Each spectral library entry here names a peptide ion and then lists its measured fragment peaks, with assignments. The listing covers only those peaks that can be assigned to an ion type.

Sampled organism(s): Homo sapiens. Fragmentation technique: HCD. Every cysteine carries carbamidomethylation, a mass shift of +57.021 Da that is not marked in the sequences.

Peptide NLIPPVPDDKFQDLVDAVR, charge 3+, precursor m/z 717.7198
200.1388=100 = a2
759.3785=86 = y13++
228.1338=82 = b2
905.9715=81 = y16++
175.1185=57 = y1
341.2172=57 = b3
1517.7612=56 = y13
345.2225=40 = y3
294.1804=35 = internal PPV
672.4066=23 = y6
460.2487=23 = y4
604.3110=22 = y16+++
621.2855=19 = internal PPVPDD
787.4329=18 = y7
1062.5468=17 = y9
Match probability: 99%

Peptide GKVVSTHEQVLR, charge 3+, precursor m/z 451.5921
534.7933=100 = y9++
584.3273=90 = y10++
485.2588=85 = y8++
186.1238=71 = b2
644.3717=60 = y5
969.5103=55 = y8
391.2187=53 = y6++
171.1492=41 = internal VV-CO
441.7424=34 = y7++
781.4304=30 = y6
515.3293=29 = y4
110.0716=26 = H immonium
285.1916=26 = b3
175.1191=26 = y1
267.1816=22 = b3-H2O
169.0970=19 = b2-NH3
199.1445=16 = internal VV
882.4838=15 = y7
525.7890=14 = y9-H2O++
228.1337=13 = internal QV
Match probability: 99%

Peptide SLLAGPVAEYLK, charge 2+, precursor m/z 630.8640
173.1281=100 = a2
201.1229=85 = b2
876.4797=26 = y8
947.5181=24 = y9
136.0754=23 = Y immonium
314.2067=22 = b3
147.1125=17 = y1
157.1332=14 = internal LA-CO
183.1127=13 = b2-H2O
623.3381=13 = y5
423.2589=13 = y3
819.4564=12 = y7
185.1283=12 = internal LA
129.1021=12 = y1-H2O
201.0868=10 = internal AE
254.1491=9 = internal GPV
130.0860=9 = y1-NH3
155.0806=8 = internal GP
552.3016=8 = y4
325.1850=7 = internal AGPV
1060.6022=7 = y10
102.0551=6 = E immonium
364.1506=6 = internal AEY
260.1960=6 = y2
410.2354=6 = y7++
Match probability: 99%

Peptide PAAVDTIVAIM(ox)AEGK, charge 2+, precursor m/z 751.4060
240.1352=100 = b3
169.0978=63 = b2
834.4420=52 = y8
1163.6021=49 = y11
311.2088=42 = a4
454.2308=39 = b5
735.3724=38 = y7
339.2042=36 = b4
141.1028=30 = a2
1099.6025=25 = y11-CH4SO
1048.5757=24 = y10
770.4431=23 = y8-CH4SO
551.2509=22 = y5
537.2686=22 = b6-H2O
947.5276=19 = y9
664.3367=18 = y6
671.3773=16 = y7-CH4SO
1333.7089=16 = y13
650.3522=16 = b7-H2O
555.2808=15 = b6
1262.6741=15 = y12
204.1351=15 = y2
404.2151=13 = y4
984.5790=13 = y10-CH4SO
668.3599=11 = b7
719.9025=10 = precursor-CH4SO++ isotope
719.4038=10 = precursor-CH4SO++
487.2534=10 = y5-CH4SO
883.5261=9 = y9-CH4SO
742.3951=9 = precursor-H2O++
767.4368=9 = b8
129.1030=9 = y1-H2O
1269.7130=8 = y13-CH4SO
1198.6715=8 = y12-CH4SO
333.1768=8 = y3
600.3388=8 = y6-CH4SO
838.4699=7 = b9
Match probability: 99%